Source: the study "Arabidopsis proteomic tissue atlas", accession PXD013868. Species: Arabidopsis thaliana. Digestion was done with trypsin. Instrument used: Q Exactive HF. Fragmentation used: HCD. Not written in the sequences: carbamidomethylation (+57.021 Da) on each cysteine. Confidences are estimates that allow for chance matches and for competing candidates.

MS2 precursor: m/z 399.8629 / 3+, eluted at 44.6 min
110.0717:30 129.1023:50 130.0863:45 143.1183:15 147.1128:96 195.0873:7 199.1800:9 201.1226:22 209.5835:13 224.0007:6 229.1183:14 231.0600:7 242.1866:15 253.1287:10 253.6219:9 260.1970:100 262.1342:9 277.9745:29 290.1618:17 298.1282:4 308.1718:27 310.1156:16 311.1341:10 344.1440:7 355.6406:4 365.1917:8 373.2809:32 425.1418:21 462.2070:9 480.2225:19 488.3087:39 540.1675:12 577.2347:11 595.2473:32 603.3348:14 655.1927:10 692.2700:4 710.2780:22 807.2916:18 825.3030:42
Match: GIHGDDDDILK
Chance of being right: 0.99
Elemental formula: C50H80N14O20
Mass error: -0.4 ppm
Explained intensity: 87%
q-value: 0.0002
Order not shown by the fragments: G1-H3
Peak assignments: 110.0717 is Imm-H, 129.1023 is y1-H2O, 130.0863 is y1-NH3, 143.1183 is a2, 147.1128 is y1, 195.0873 is internal HG, 201.1226 is internal DI-CO, 229.1183 is internal DI, 231.0600 is internal DD, 242.1866 is y2-H2O, 260.1970 is y2, 290.1618 is b3-H2O, 298.1282 is b6 2+, 308.1718 is b3, 310.1156 is internal HGD, 344.1440 is internal DDI, 355.6406 is b7 2+, 365.1917 is b4, 373.2809 is y3, 425.1418 is internal HGDD, 462.2070 is b5-H2O, 480.2225 is b5, 488.3087 is y4, 577.2347 is b6-H2O, 595.2473 is b6, 603.3348 is y5, 692.2700 is b7-H2O, 710.2780 is b7, 807.2916 is b8-H2O, 825.3030 is b8